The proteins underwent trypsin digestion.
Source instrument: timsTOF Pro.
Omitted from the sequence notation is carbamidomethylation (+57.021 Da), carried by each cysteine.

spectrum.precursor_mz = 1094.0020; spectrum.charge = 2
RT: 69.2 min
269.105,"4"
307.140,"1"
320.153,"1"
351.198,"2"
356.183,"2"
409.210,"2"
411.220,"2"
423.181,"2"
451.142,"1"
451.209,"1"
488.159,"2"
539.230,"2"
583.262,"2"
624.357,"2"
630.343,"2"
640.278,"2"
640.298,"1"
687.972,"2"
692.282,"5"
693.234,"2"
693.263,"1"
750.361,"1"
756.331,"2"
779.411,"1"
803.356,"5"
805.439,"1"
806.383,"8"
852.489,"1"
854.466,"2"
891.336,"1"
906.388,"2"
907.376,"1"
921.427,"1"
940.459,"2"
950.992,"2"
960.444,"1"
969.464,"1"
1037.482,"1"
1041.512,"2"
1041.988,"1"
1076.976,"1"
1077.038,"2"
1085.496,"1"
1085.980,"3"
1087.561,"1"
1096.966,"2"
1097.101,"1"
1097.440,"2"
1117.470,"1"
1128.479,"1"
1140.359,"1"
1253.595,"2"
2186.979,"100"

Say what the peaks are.
y2 (307.140), y4 (539.230), y7 (806.383), y11 (1253.595), b2 (269.105), b5 (583.262), b6 (640.278), b7 (803.356), b9 (1097.440), b4-H2O (451.209), p-NH3^2 (1085.496), p (2186.979)

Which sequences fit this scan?
MHSINGYMYGNLPGLTMCK (0.99)

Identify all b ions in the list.
b2, b5, b6, b7 and b9.

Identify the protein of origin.
ferroxidase (cp, A0A8K9X9D6, Oncorhynchus mykiss), residues 613 to 631 (shared; other genes: 3).

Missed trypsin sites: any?
None were missed.